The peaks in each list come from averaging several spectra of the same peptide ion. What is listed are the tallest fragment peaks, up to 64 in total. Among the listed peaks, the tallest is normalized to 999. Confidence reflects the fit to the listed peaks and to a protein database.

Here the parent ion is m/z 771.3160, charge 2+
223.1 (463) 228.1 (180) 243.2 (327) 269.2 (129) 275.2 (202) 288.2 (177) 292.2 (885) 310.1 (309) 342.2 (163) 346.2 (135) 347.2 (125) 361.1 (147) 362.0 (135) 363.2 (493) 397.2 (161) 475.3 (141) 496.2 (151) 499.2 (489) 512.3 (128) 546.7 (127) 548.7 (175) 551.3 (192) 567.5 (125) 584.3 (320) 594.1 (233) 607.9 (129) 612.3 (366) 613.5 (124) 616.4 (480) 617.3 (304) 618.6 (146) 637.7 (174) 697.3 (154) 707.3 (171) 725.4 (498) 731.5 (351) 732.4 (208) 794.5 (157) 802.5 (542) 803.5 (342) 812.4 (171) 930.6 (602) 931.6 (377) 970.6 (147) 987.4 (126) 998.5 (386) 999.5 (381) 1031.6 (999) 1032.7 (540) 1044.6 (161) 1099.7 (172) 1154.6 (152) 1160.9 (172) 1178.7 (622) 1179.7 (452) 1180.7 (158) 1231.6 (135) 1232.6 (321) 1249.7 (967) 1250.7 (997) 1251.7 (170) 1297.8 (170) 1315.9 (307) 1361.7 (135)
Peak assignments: 223.1 -> y2 | 310.1 -> y3 | 397.2 -> y4 | 930.6 -> y9 | 269.2 -> b2 | 499.2 -> b4 | 612.3 -> b5 | 725.4 -> b6 | 812.4 -> b7 | 998.5 -> b9 | 1232.6 -> b11 | 707.3 -> b6-H2O | 794.5 -> b7-H2O | 584.3 -> a5 | 697.3 -> a6 | 613.5 -> b5 isotope | 931.6 -> y9 isotope
Candidates, best first: {"HMDDIISGEFSSGM(ox)": "99%"}
Modifications: oxidation on M14; Formula: C63H96N16O25S2; Monoisotopic mass: 1540.6174 Da; Protein: Ketol-acid reductoisomerase (NADP(+)) (ilvC, P05793); Residues: 303-316; Taxon: Escherichia coli; Order taken from the database: H1-M2, G8-E9, G13-M14

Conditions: Origin (species): Escherichia coli. Ions fragmented via HCD. Fragments were measured at unit resolution, so match them within 0.5 m/z.